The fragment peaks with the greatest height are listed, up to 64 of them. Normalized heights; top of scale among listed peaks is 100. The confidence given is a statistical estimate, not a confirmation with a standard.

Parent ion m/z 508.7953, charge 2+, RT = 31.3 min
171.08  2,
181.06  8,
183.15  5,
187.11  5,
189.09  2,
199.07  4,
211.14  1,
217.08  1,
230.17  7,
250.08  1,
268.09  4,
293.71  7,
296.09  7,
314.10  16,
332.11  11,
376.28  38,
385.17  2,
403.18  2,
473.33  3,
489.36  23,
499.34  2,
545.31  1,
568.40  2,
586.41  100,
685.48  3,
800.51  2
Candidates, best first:
* ESDVPLK(+229.16) [secure, 99%]
Explained intensity: 82%
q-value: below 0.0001
Ion assignments:
183.15 PL-CO internal
189.09 a2
199.07 b2-H2O
211.14 PL internal
217.08 b2
230.17 cleaved tag
314.10 b3-H2O
332.11 b3
376.28 y1
489.36 y2
568.40 y3-H2O
586.41 y3
685.48 y4
800.51 y5

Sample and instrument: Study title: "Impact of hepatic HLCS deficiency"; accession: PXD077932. Derived from Mus musculus. Recorded for this sample: run type: fraction series; material: liver; genotype: Hlcs floxed; time: 24 h fasted; tmt mix: eGFP-injected control and iCre-injected Hlcs liver knockout; fraction: 3. The proteins underwent trypsin digestion. Instrument and fragmentation method: Orbitrap Fusion Lumos, HCD.